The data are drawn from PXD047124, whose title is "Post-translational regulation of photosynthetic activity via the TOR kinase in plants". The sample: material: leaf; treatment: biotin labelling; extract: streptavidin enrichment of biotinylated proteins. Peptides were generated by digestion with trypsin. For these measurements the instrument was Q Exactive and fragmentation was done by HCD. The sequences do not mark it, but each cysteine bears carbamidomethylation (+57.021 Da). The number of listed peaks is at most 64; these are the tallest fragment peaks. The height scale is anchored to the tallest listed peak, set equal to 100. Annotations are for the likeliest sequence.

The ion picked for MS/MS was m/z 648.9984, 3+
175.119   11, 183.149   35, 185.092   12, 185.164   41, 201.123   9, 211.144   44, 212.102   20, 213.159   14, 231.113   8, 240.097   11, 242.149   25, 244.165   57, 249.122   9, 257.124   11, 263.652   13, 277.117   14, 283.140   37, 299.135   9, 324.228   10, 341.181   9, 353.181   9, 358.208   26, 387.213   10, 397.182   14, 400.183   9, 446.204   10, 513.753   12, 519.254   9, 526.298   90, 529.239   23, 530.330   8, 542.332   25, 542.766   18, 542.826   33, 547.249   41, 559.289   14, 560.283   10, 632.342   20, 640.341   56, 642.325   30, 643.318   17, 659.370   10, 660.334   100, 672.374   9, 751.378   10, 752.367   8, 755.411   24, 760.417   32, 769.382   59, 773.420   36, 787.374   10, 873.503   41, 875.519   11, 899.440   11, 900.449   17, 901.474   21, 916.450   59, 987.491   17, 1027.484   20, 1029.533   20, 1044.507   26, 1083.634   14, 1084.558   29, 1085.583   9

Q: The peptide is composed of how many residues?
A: Length: 17 residues.

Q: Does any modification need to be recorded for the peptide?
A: No, nothing to report.

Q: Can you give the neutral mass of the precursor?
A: A neutral mass of 1943.973 Da follows from (m/z − 1.00728) × 3.

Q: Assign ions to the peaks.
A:
212.10	internal PN
242.15	internal LQ
244.17	y2
249.12	internal FE-CO
257.12	internal QQ
263.65	y5 2+
277.12	internal FE
283.14	internal NPA
299.14	internal PNS
341.18	y3-NH3
358.21	y3
397.18	internal NPAN
400.18	b4
446.20	internal PNSF
513.75	y9-H2O 2+
519.25	a5
526.30	y5
529.24	b5-H2O
547.25	b5
559.29	internal PNSFI
632.34	a6
640.34	y6
642.33	b6-H2O
660.33	b6
672.37	internal PNSFIL
751.38	y7-H2O
755.41	b7-H2O
769.38	y7
773.42	b7
901.47	b8
916.45	y8
1027.48	y9-NH3
1029.53	b9
1044.51	y9

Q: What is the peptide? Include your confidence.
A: TPNSFILQQFENPANPK, probability 99%
Likely co-fragmented peptide: LVPLLTEAGALAK (2+, m/z 648.40): b2 213.16, y6 530.33, y7 659.37, y8 760.42, y9 873.50, y11 1083.63